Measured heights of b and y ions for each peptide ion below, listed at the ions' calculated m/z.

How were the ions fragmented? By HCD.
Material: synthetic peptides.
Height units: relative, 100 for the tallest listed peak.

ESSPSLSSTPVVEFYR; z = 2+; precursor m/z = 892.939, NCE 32
m/z 175.119, Int. 6 = y1
m/z 217.082, Int. 1 = b2
m/z 304.114, Int. 1 = b3
m/z 338.182, Int. 4 = y2
m/z 485.251, Int. 11 = y3
m/z 488.199, Int. 2 = b5
m/z 614.293, Int. 14 = y4
m/z 713.362, Int. 8 = y5
m/z 741.385, Int. 9 = y13++
m/z 812.430, Int. 3 = y6
m/z 909.483, Int. 93 = y7
m/z 1010.531, Int. 25 = y8
m/z 1097.563, Int. 50 = y9
m/z 1184.595, Int. 100 = y10
m/z 1297.679, Int. 23 = y11
m/z 1384.711, Int. 19 = y12
m/z 1481.763, Int. 15 = y13

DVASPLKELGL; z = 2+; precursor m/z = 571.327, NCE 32
m/z 132.102, Int. 19 = y1
m/z 189.123, Int. 44 = y2
m/z 215.103, Int. 100 = b2
m/z 286.140, Int. 65 = b3
m/z 373.172, Int. 12 = b4
m/z 385.245, Int. 69 = y7++
m/z 559.345, Int. 23 = y5
m/z 672.429, Int. 17 = y6
m/z 769.482, Int. 83 = y7
m/z 840.446, Int. 26 = b8
m/z 856.514, Int. 27 = y8
m/z 927.551, Int. 30 = y9
m/z 953.530, Int. 16 = b9

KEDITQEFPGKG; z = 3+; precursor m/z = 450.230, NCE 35
m/z 179.608, Int. 11 = y4++
m/z 204.134, Int. 22 = y2
m/z 253.142, Int. 3 = y5++
m/z 258.145, Int. 6 = b2
m/z 261.156, Int. 23 = y3
m/z 358.208, Int. 100 = y4
m/z 373.172, Int. 14 = b3
m/z 486.256, Int. 19 = b4
m/z 505.277, Int. 18 = y5
m/z 587.304, Int. 8 = b5
m/z 634.320, Int. 5 = y6
m/z 715.362, Int. 7 = b6
m/z 762.378, Int. 1 = y7
m/z 844.405, Int. 7 = b7

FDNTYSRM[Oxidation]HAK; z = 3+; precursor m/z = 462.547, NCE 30
m/z 147.113, Int. 10 = y1
m/z 218.150, Int. 14 = y2
m/z 263.103, Int. 20 = b2
m/z 355.209, Int. 3 = y3
m/z 373.192, Int. 2 = y6++
m/z 454.724, Int. 10 = y7++
m/z 505.248, Int. 18 = y8++
m/z 562.269, Int. 67 = y9++
m/z 619.783, Int. 100 = y10++
m/z 658.345, Int. 2 = y5
m/z 745.377, Int. 5 = y6
m/z 908.441, Int. 5 = y7

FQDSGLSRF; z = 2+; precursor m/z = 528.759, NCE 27
m/z 166.086, Int. 3 = y1
m/z 276.134, Int. 34 = b2
m/z 322.187, Int. 1 = y2
m/z 391.161, Int. 8 = b3
m/z 409.219, Int. 8 = y3
m/z 446.220, Int. 12 = b8++
m/z 455.225, Int. 7 = y8++
m/z 478.193, Int. 2 = b4
m/z 522.303, Int. 4 = y4
m/z 579.325, Int. 13 = y5
m/z 666.357, Int. 23 = y6
m/z 781.384, Int. 100 = y7
m/z 909.442, Int. 7 = y8

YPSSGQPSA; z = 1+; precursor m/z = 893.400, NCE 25
m/z 177.087, Int. 2 = y2
m/z 261.123, Int. 4 = b2
m/z 274.140, Int. 18 = y3
m/z 348.155, Int. 1 = b3
m/z 402.198, Int. 3 = y4
m/z 435.187, Int. 4 = b4
m/z 492.209, Int. 2 = b5
m/z 546.252, Int. 3 = y6
m/z 620.267, Int. 100 = b6
m/z 633.284, Int. 3 = y7
m/z 717.320, Int. 4 = b7
m/z 730.337, Int. 11 = y8
m/z 804.352, Int. 6 = b8

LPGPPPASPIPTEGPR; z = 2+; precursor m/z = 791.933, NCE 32
m/z 175.119, Int. 2 = y1
m/z 211.144, Int. 10 = b2
m/z 268.166, Int. 8 = b3
m/z 329.193, Int. 18 = y3
m/z 365.218, Int. 12 = b4
m/z 458.236, Int. 1 = y4
m/z 462.271, Int. 3 = b5
m/z 477.256, Int. 1 = y9++
m/z 561.301, Int. 8 = y11++
m/z 609.828, Int. 79 = y12++
m/z 630.361, Int. 3 = b7
m/z 656.336, Int. 19 = y6
m/z 658.354, Int. 100 = y13++
m/z 686.865, Int. 17 = y14++
m/z 717.393, Int. 4 = b8
m/z 735.391, Int. 37 = y15++
m/z 769.420, Int. 2 = y7
m/z 814.446, Int. 1 = b9
m/z 866.473, Int. 38 = y8
m/z 927.530, Int. 3 = b10
m/z 953.505, Int. 16 = y9
m/z 1024.542, Int. 7 = y10
m/z 1121.595, Int. 49 = y11
m/z 1218.648, Int. 63 = y12
m/z 1254.673, Int. 1 = b13
m/z 1315.700, Int. 8 = y13
m/z 1372.722, Int. 26 = y14
m/z 1469.775, Int. 1 = y15